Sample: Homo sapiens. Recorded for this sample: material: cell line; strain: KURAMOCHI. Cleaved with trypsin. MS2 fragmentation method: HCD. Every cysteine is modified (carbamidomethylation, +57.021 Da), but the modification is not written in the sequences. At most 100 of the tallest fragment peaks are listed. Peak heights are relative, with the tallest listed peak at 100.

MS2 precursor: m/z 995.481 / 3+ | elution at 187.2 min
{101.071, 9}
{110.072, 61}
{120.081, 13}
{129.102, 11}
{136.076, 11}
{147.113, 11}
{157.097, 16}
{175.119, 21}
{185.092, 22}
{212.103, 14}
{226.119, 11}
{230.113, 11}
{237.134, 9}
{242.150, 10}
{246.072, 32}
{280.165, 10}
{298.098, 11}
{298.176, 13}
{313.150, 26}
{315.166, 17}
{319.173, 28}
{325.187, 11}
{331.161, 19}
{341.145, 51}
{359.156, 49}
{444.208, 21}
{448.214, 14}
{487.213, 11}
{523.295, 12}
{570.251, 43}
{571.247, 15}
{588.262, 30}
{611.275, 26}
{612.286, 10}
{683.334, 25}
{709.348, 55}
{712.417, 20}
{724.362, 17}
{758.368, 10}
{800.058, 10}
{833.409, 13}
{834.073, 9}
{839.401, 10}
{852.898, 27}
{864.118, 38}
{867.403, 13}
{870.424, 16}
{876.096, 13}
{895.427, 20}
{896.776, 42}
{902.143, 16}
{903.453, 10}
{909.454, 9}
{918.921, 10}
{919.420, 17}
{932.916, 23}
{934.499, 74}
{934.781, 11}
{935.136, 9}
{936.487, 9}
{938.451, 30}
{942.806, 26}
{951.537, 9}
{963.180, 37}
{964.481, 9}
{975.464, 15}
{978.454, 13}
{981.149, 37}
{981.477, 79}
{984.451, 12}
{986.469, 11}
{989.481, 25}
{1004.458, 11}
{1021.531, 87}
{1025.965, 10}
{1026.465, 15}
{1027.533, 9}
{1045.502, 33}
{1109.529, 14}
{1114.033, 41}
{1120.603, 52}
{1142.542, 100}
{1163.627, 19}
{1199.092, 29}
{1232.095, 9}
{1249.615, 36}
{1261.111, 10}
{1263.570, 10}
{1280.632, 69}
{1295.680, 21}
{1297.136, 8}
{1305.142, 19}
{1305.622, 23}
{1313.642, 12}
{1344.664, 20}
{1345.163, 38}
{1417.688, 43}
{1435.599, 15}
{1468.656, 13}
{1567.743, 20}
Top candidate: (carb)-DSIQTLGHVDSSGQVHCVSPLLYESGR (0.99)
Mods: carbamylation on the N-terminus | Formula: C125H198N38O45S | Matched intensity: 62% | Organism: Homo sapiens | Measured neutral mass: 2983.421 Da | Residues the ladder does not order: D1-S2, V9-D10, S11-Q14, P20-L21, S25-G26
Ion assignments:
- 101.07: imm. Q
- 110.07: imm. H
- 136.08: imm. Y
- 157.10: int(SP-28)
- 175.12: y1
- 185.09: int(SP)
- 212.10: int(QT-18)
- 230.11: int(QT)
- 237.13: int(HV)
- 242.15: int(IQ)
- 246.07: b2
- 280.17: int(SPL-18)
- 298.10: int(HC)
- 298.18: int(SPL)
- 319.17: y3
- 331.16: a3
- 341.15: b3-18
- 359.16: b3
- 448.21: y4
- 487.21: b4
- 570.25: b5-18
- 588.26: b5
- 611.28: y5
- 683.33: b6-18
- 709.35: y12(2+)
- 724.36: y6
- 758.37: b7
- 852.90: b16(2+)
- 876.10: y24(3+)
- 895.43: b8
- 932.92: b17(2+)
- 934.50: y8
- 938.45: y17(2+)
- 989.48: parent-18(3+)
- 1021.53: y9
- 1025.97: b19(2+)
- 1026.47: b19(2+) 13C
- 1045.50: y19(2+)
- 1109.53: b10
- 1114.03: y20(2+)
- 1120.60: y10
- 1142.54: y21(2+)
- 1199.09: y22(2+)
- 1249.62: y23(2+)
- 1280.63: y11
- 1313.64: y24(2+)
- 1417.69: y12
- 1468.66: b14
- 1567.74: b15